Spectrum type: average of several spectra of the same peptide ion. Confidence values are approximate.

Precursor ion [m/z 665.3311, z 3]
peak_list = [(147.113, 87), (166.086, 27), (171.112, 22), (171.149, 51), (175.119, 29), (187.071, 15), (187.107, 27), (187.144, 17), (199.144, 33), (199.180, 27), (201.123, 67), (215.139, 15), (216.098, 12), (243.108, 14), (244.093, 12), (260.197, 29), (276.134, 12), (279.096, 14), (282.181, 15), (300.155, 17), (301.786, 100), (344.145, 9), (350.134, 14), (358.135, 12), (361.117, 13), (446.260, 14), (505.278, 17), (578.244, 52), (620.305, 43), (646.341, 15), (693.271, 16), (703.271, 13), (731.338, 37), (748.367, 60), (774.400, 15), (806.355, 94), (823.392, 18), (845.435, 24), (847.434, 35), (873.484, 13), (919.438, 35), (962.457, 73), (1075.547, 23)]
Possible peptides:
- IGEYDIDILDVQDNMIK 99%
Mods: none
Molecular formula: C87H140N20O31S
Calculated monoisotopic mass: 1992.9714 Da
Matched intensity: 56%
Bonds covered: 12 of 16
From protein: UPF0053 inner membrane protein YfjD (yfjD, P37908)
Order not fixed by the main ion series: I1-G2, Y4-D5, I6-D7, N14-M15
Assignments:
y1 147.11
y2 260.20
y4 505.28
y5 620.31
y6 748.37
y7 847.43
y8 962.46
y9 1075.55
b2 171.11
b3 300.16
b5 578.24
b7 806.36
b8 919.44
y6-NH3 731.34
internal GE 187.07
internal QD-CO 216.10
internal QD 244.09
internal YD 279.10
internal DID 344.15
internal GEY 350.13
internal QDN 358.14
internal DNM 361.12

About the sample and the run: The sample is from Escherichia coli. The data were collected using HCD fragmentation.